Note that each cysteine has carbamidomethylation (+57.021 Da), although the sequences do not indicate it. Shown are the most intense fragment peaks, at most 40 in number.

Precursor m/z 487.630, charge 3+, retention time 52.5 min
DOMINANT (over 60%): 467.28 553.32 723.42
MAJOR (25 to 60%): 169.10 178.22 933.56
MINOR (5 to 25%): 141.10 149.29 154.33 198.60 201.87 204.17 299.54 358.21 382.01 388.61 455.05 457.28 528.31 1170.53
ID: APFLVPLGIGAHLR
Estimated probability: 0.90
Chemical formula: C70H113N19O15 | Matched intensity: 62% | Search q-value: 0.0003 | Organism: Mycolicibacterium smegmatis | Stretches of unproven order: A1-P2, F3-V5, P6-L7, G8-I9, G10-R14
Annotation: {"553.32": "y5", "723.42": "y7", "933.56": "y9", "467.28": "y9²⁺", "169.10": "b2", "528.31": "b5", "141.10": "a2", "358.21": "PFL internal", "457.28": "PFLV internal"}

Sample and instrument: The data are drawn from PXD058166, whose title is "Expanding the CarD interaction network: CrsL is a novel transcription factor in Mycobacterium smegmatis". Taxonomy: Mycolicibacterium smegmatis. The enzyme used for digestion was trypsin. Acquisition: HCD on Orbitrap Fusion Lumos.